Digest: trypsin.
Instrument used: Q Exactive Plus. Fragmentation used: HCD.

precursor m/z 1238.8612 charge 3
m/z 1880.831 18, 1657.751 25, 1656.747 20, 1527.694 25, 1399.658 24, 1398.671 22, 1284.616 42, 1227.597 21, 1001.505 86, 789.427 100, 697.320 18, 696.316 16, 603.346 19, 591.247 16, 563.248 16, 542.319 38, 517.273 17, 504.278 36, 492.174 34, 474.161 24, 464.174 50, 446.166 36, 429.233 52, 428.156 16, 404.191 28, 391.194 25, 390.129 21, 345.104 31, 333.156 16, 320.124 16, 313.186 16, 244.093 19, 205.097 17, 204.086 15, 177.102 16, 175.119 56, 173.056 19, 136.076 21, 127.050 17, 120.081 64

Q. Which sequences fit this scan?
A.
1. N[+0.9840]GDGFVDQDEYIADM[+15.9949]FSHEENGPEPDWVLSER (prob. 0.98)

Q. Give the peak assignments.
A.
imm F 120.08
imm Y 136.08
b2 173.06
y1 175.12
internal-GF-CO 177.10
internal-GF 205.10
internal-DQ 244.09
internal-DGF 320.12
b4 345.10
y3 391.19
internal-VLSE 429.23
a5 464.17
b5-H2O 474.16
b5 492.17
y4 504.28
a6 563.25
b6 591.25
y5 603.35
y6 789.43
y8 1001.51
y10 1227.60
y11 1284.62
y12 1398.67
y13 1527.69
y14 1656.75
y14 isotope 1657.75
y16 1880.83